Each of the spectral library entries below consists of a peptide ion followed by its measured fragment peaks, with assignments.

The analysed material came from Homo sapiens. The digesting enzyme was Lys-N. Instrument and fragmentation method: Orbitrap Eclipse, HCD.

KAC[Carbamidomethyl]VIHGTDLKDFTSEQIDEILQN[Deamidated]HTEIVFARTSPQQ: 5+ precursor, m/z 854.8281
> 966.474,"100.0" (b(17)++ isotope)
> 935.472,"89.2" (y(16)++)
> 965.973,"75.5" (b(17)++)
> 644.318,"69.8" (b(17)+++)
> 129.102,"69.3"
> 1114.062,"69.1" (y(19)++)
> 147.076,"62.4" (y(1))
> 934.472,"57.2" (y(8))
> 902.440,"54.9"
> 1145.055,"50.2" (b(20)++ isotope)
> 1032.010,"48.4"
> 901.952,"47.3" (b(16)++)
> 1145.542,"47.3"
> 229.031,"45.9"
> 842.412,"44.7"
> 966.962,"44.1"
> 1080.534,"41.0"
> 842.179,"37.1"
> 720.356,"34.9" (b(19)+++)
> 870.434,"34.9" (y(15)-NH3++)
> 1033.537,"34.7" (y(9))
> 992.013,"32.9" (y(17)++)
> 120.081,"32.4" (imm(F))
> 1032.267,"31.9"
> 130.050,"31.4" (y(1)-NH3)
> 1056.540,"30.9" (y(18)++)
> 1144.546,"30.4" (b(20)++)
> 983.503,"30.0" (y(17)-NH3++)
> 572.321,"29.9" (b(5))
> 850.433,"29.9" (b(8)-NH3)
> 815.414,"28.5"
> 878.936,"28.2" (y(15)++)
> 982.481,"27.2" (b(9))
> 862.438,"26.8"
> 1095.558,"26.4" (b(10))
> 1105.548,"26.3" (y(19)-NH3++)
> 851.423,"25.8" (prec-NH3^5)
> 757.374,"25.8"
> 1171.593,"25.7"
> 372.188,"25.7" (y(3))
> 1048.529,"25.5"
> 837.415,"25.3" (b(15)++)
> 607.304,"25.2"
> 1376.715,"25.1" (y(12))
> 957.469,"25.0" (b(17)-NH3++)
> 869.932,"24.7" (y(15)-H2O++)
> 999.503,"24.5"
> 975.991,"24.5"
> 601.629,"24.3" (b(16)+++)
> 927.479,"23.9"
> 638.309,"22.9"
> 794.409,"22.5"
> 1201.584,"21.6"
> 926.959,"20.5" (y(16)-NH3++)
> 837.937,"20.3"
> 715.010,"20.2"
> 834.926,"20.1"
> 245.077,"19.9" (DE internal)
> 787.407,"19.8" (y(7))
> 1021.255,"19.5"
> 709.380,"19.1" (b(6))
> 226.119,"18.7" (PQ internal)
> 1081.519,"18.6"
> 1628.815,"18.1" (y(14))
Conf.: 85%
Other candidates: KAC[Carbamidomethyl]VIHGTDLKDFTSEQIDEILQ[Deamidated]NHTEIVFARTSPQQ [10%]

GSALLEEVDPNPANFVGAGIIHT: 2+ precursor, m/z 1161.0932
> 1407.739,"100.0" (y(14))
> 1408.720,"42.5"
> 1196.642,"38.5" (y(12))
> 1522.754,"33.6" (y(15))
> 668.374,"28.5" (y(7))
> 229.030,"27.0"
> 129.102,"22.0"
> 329.181,"20.8" (b(4))
> 198.088,"15.4" (b(3)-H2O)
> 257.125,"14.5" (y(2))
> 700.349,"13.4" (b(7))
> 179.048,"12.9"
> 120.081,"12.6" (imm(F))
> 442.267,"12.1" (b(5))
> 914.484,"12.0"
> 301.187,"11.5" (a(4))
> 290.080,"10.9"
> 571.307,"10.9" (b(6))
> 553.302,"10.4" (b(6)-H2O)
> 414.270,"10.2" (a(5))
> 767.437,"10.1" (y(8))
> 1390.717,"9.9" (y(14)-NH3)
> 1750.875,"9.3" (y(17))
> 1879.936,"8.9" (y(18))
> 1028.552,"8.9" (y(10))
> 835.877,"8.7"
> 1143.571,"8.5"
> 1621.828,"8.4" (y(16))
> 540.315,"8.3" (y(5))
> 243.133,"8.3" (LE internal)
> 216.098,"8.2" (b(3))
> 1151.617,"8.1"
> 799.424,"7.9" (b(8))
> 440.215,"7.8"
> 682.340,"7.4" (b(7)-H2O)
> 308.090,"7.4"
> 669.368,"7.3"
> 1288.672,"7.2"
> 754.380,"7.1"
> 1038.533,"7.0"
> 543.312,"6.9" (a(6))
> 1416.698,"6.9"
> 1310.681,"6.9" (y(13))
> 1389.743,"6.8" (y(14)-H2O)
> 372.177,"6.8" (LEE internal)
> 1109.559,"6.5"
> 781.413,"6.3" (b(8)-H2O)
> 1239.079,"6.3"
> 704.368,"6.2" (y(14)++)
> 370.208,"6.1" (y(3))
> 940.492,"6.0"
> 1178.614,"5.9" (y(12)-H2O)
> 1154.906,"5.7"
> 641.303,"5.7" (PNPANF internal)
> 893.074,"5.7"
> 1113.554,"5.6"
> 401.212,"5.6"
> 1363.630,"5.5"
> 650.355,"5.5" (y(7)-H2O)
> 1046.511,"5.4"
> 1125.552,"5.3" (b(11))
> 1106.540,"5.2"
> 159.092,"5.2"
> 934.471,"5.1"
Conf.: 99%